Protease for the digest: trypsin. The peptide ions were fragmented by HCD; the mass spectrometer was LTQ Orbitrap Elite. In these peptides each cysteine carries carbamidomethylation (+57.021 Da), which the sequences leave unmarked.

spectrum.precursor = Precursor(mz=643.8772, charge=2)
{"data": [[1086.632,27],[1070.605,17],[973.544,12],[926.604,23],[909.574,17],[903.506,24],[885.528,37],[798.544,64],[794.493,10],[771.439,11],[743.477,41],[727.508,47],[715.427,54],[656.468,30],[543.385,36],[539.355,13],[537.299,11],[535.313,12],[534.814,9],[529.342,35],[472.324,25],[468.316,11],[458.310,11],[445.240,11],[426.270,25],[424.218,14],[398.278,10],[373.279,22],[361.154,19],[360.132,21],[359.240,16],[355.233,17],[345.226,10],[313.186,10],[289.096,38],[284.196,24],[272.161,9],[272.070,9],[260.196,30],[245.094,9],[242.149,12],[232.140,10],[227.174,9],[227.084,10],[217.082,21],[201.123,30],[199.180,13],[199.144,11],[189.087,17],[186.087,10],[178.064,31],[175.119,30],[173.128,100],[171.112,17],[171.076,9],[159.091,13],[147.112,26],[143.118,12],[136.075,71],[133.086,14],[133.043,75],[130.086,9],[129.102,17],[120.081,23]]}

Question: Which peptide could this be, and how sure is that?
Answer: SLCQAALGLILK - almost certain

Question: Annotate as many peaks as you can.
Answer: 147.112 = y1, 260.196 = y2, 373.279 = y3, 543.385 = y5, 656.468 = y6, 727.508 = y7, 798.544 = y8, 926.604 = y9, 1086.632 = y10, 201.123 = b2, 361.154 = b3, 129.102 = y1-H2O, 130.086 = y1-NH3, 909.574 = y9-NH3, 173.128 = a2, 242.149 = int(ALG), 284.196 = int(LGL), 313.186 = int(AALG), 355.233 = int(ALGL), 360.132 = int(CQA), 133.043 = imm(C(cam))

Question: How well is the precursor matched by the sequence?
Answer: That is an error of -2.3 ppm, since the calculated m/z is 643.8787.

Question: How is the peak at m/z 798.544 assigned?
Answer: m/z 798.544 corresponds to y8, i.e. the last 8 residues (AALGLILK), charge 1+.

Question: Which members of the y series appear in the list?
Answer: y1, y2, y3, y5, y6, y7, y8, y9 and y10.